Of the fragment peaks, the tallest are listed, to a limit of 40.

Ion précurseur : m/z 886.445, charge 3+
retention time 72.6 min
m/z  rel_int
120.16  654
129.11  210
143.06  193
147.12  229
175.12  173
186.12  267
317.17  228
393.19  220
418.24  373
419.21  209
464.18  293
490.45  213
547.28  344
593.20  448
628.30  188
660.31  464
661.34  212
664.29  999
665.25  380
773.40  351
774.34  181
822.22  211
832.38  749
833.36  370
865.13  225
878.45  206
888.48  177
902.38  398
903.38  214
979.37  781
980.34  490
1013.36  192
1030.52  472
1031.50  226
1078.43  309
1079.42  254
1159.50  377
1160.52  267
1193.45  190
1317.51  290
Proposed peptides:
  AAIHAEAPAFVDM(+15.99)GTEQEILETGIK	0.99
Modified residues: oxidation on M13
Elemental formula: C116H185N29O40S
Calculated monoisotopic mass: 2656.3054 Da
Cleavages seen: 19 of 24
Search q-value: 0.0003
Species: Exaiptasia diaphana
Identified fragments: 147.12 y(1)+ | 317.17 y(3)+ | 418.24 y(4)+ | 547.28 y(5)+ | 660.31 y(6)+ | 773.40 y(7)+ | 902.38 y(8)+ | 1030.52 y(9)+ | 1159.50 y(10)+ | 1317.51 y(12)+ | 143.06 b(2)+ | 393.19 b(4)+ | 464.18 b(5)+ | 593.20 b(6)+ | 664.29 b(7)+ | 832.38 b(9)+ | 979.37 b(10)+ | 490.45 b(10)++ | 1078.43 b(11)+ | 1193.45 b(12)+ | 878.45 b(17)++ | 120.16 F immonium | 661.34 y(6)+ iso1 | 665.25 b(7)+ iso1 | 774.34 y(7)+ iso1 | 833.36 b(9)+ iso1 | 903.38 y(8)+ iso1 | 980.34 b(10)+ iso1 | 1031.50 y(9)+ iso1 | 1079.42 b(11)+ iso1 | 1160.52 y(10)+ iso1

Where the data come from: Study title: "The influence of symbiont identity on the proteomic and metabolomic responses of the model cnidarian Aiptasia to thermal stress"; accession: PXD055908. Species: Exaiptasia diaphana. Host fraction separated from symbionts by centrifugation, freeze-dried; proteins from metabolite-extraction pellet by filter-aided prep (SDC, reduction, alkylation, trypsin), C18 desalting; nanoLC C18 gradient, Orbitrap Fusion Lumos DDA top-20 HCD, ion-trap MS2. Conditions of this sample: material: host tissue fraction (symbionts removed). Enzyme: trypsin. Measured on Orbitrap Fusion Lumos (HCD). Expect fragment mass errors of up to 0.5 m/z.